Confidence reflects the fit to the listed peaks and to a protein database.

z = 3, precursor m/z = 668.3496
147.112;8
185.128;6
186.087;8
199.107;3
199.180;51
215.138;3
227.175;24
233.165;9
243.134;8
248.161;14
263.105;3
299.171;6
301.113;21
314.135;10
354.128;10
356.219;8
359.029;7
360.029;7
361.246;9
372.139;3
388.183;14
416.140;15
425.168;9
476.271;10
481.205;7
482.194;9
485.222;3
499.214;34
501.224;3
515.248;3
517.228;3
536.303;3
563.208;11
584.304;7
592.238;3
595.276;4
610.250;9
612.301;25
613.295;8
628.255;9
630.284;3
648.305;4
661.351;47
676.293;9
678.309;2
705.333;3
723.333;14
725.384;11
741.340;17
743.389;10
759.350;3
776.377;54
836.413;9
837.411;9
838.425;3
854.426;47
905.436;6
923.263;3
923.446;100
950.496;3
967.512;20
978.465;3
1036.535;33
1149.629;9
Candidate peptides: {"LIEPTDGQIIFDGQDITK": "very high"}
Modifications: none; Molecular formula: C89H143N21O31; Precursor error: +0.5 ppm; Residues the ladder does not order: P4-Q8, G13-Q14
Peak annotations:
147.112 → y1
248.161 → y2
361.246 → y3
476.271 → y4
661.351 → y6
776.377 → y7
923.446 → y8
1036.535 → y9
1149.629 → y10
227.175 → b2
356.219 → b3
854.426 → b8
967.512 → b9
759.350 → y7-NH3
905.436 → y8-H2O
536.303 → b5-H2O
836.413 → b8-H2O
199.180 → a2
186.087 → internal GQ
199.107 → internal PT
215.138 → internal IT
243.134 → internal IE
263.105 → internal FD
299.171 → internal GQI
301.113 → internal DGQ
314.135 → internal PTD
416.140 → internal DGQD
499.214 → internal PTDGQ
612.301 → internal PTDGQI
837.411 → b8-H2O isotope

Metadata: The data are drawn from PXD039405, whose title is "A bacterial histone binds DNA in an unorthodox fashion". Recorded for this sample: organism: Bdellovibrio bacteriovorus; material: cells; extract: whole cell extract; method: Q Exactive, HCD, 120 min gradient. Proteins were subjected to digestion with trypsin. Fragmented by HCD.